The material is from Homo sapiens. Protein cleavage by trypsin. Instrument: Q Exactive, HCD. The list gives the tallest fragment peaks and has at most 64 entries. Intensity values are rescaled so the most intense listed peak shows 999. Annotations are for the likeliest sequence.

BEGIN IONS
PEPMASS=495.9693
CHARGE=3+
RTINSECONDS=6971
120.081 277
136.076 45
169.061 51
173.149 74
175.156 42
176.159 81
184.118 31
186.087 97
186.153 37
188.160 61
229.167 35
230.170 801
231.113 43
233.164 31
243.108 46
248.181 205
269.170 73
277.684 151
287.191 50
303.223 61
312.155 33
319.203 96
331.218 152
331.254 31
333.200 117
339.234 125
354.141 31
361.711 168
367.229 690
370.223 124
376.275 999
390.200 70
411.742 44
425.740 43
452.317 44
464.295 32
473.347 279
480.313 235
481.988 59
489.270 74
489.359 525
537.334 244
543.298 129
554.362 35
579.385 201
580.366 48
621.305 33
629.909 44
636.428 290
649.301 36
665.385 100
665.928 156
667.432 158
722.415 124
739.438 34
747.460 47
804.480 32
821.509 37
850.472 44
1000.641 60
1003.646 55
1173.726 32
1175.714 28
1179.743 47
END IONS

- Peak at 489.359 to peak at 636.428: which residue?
  A difference of 147.069 is observed; it matches phenylalanine (F), residue mass 147.068.

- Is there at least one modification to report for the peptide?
  Yes, report a TMT 6/10/11-plex tag on the N-terminus and a TMT 6/10/11-plex tag on K9.

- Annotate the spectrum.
  376.275 (y1 +K(+229.16)), 489.359 (y2 +L), 636.428 (y3 +F), 821.509 (y5 +GQ), 367.229 (b1 +(+229.16)-H), 184.118 (b1^2), 480.313 (b2 +L), 537.334 (b3 +G), 269.170 (b3^2), 333.200 (b4^2 +Q), 722.415 (b5 +G), 361.711 (b5^2), 850.472 (b6 +Q), 425.740 (b6^2), 747.460 (y4-17), 804.480 (y5-17), 339.234 (a1), 452.317 (a2), 186.087 (internal GQ), 243.108 (internal GQG), 120.081 (immonium F), 230.170 (cleaved tag)

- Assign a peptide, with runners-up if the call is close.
  (+229.16)-HLGQGQFLK(+229.16) - 0.99

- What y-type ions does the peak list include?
  y1, y2, y3 and y5.

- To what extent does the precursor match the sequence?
  Calculation gives m/z 495.9696, hence an error of -0.6 ppm.

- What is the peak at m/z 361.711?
  m/z 361.711 = b5^2; the first 5 residues (HLGQG), charge 2+.